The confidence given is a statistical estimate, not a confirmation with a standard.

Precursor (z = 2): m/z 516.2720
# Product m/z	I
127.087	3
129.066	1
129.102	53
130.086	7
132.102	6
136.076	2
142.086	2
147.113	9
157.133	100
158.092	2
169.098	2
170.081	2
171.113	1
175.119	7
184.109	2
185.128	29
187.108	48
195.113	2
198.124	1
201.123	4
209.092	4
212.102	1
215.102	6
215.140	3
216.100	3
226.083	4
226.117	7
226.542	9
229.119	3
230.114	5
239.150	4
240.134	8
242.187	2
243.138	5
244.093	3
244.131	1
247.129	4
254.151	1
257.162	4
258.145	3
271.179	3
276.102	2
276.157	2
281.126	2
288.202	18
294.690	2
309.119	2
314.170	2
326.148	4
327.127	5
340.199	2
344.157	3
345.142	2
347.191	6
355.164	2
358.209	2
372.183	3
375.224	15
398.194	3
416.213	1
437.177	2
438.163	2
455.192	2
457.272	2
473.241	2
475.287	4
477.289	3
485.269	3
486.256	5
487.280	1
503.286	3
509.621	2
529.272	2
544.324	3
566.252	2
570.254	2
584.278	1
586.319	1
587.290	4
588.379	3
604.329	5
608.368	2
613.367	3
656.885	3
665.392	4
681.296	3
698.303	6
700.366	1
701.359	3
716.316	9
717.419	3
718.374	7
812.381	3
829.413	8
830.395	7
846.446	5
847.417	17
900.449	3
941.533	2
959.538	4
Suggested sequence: AIENTQKDL
Confidence: 99%
Molecular formula: C43H74N12O17
Calculated monoisotopic mass: 1030.5295 Da
Matched intensity: 40%
Bonds covered: 7 of 8
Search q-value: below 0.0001
Observed mass: 1030.529 Da
Cleavage: one end was not made by the enzyme
Order not shown by the fragments: A1-I2
Fragment matches:
* 132.10 = y1
* 157.13 = a2
* 185.13 = b2
* 229.12 = y2-H2O
* 243.14 = y4-H2O 2+
* 247.13 = y2
* 314.17 = b3
* 326.15 = NTQ-H2O internal
* 340.20 = TQK-H2O internal
* 344.16 = NTQ internal
* 345.14 = ENT internal
* 358.21 = TQK internal
* 375.22 = y3
* 485.27 = y4-H2O
* 486.26 = y4-NH3
* 503.29 = y4
* 586.32 = y5-H2O
* 604.33 = y5
* 700.37 = y6-H2O
* 718.37 = y6
* 829.41 = y7-H2O
* 830.40 = y7-NH3
* 847.42 = y7
* 900.45 = b8

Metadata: Organism(s): Fervidobacterium pennivorans DSM 9078. Conditions of this sample: strain: DSM 9078; genome: CP003260. The protease used was trypsin. Run on Orbitrap Exploris 480.